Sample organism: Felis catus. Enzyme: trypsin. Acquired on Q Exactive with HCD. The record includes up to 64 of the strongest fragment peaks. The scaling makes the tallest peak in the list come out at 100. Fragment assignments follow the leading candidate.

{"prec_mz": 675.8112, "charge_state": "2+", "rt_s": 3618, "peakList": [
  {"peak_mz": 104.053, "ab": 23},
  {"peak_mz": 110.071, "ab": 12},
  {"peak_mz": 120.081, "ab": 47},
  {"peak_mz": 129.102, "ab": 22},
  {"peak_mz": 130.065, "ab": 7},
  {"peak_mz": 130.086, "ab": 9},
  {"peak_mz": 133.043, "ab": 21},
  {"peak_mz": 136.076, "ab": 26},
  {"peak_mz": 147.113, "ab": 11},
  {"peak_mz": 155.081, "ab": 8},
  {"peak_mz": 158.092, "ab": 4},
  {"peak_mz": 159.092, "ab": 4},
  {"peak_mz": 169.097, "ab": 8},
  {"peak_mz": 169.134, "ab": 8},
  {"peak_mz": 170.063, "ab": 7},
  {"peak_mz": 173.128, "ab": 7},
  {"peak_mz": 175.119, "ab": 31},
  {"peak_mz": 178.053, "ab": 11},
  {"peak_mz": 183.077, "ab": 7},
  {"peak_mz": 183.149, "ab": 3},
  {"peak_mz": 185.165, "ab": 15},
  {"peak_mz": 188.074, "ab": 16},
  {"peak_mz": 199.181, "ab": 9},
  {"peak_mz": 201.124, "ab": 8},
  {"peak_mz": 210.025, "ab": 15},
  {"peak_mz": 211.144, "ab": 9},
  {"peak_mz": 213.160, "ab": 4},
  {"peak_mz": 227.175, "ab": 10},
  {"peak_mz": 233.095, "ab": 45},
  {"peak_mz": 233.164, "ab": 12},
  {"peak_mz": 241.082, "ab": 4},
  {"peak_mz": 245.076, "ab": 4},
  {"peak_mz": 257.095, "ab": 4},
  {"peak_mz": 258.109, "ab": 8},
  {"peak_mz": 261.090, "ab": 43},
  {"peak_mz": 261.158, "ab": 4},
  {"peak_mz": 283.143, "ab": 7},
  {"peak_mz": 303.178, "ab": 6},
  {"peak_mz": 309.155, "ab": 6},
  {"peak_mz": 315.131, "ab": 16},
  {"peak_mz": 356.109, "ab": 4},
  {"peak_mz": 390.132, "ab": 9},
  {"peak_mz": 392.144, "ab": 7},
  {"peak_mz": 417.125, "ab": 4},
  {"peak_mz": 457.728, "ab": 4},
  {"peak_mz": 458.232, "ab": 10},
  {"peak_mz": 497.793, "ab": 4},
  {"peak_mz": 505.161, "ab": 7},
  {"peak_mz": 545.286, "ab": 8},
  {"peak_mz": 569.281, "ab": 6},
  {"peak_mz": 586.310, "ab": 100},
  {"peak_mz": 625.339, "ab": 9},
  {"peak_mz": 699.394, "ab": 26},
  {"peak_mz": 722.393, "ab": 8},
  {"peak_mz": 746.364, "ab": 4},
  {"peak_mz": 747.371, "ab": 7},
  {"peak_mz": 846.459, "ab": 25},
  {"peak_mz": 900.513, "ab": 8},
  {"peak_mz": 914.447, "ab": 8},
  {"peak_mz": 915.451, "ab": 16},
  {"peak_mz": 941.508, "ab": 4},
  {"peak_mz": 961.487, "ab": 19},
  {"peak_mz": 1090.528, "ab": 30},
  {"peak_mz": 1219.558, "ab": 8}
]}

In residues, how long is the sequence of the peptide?
10 residues in total.

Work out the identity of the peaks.
M immonium 104.053 | F immonium 120.081 | y1-NH3+ 158.092 | W immonium 159.092 | y1+ 175.119 | internal LP-CO 183.149 | internal LP 211.144 | a2+ 233.095 | internal FL-CO 233.164 | internal ED 245.076 | b2+ 261.090 | internal FL 261.158 | y2+ 303.178 | b3+ 390.132 | internal EDF 392.144 | b4+ 505.161 | y4-NH3+ 569.281 | y4+ 586.310 | y5+ 699.394 | y6+ 846.459 | y7+ 961.487 | y8+ 1090.528

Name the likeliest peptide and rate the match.
MEEDFLPWQR, 0.99

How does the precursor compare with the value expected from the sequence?
Against the calculated m/z of 675.8110, the error is +0.3 ppm.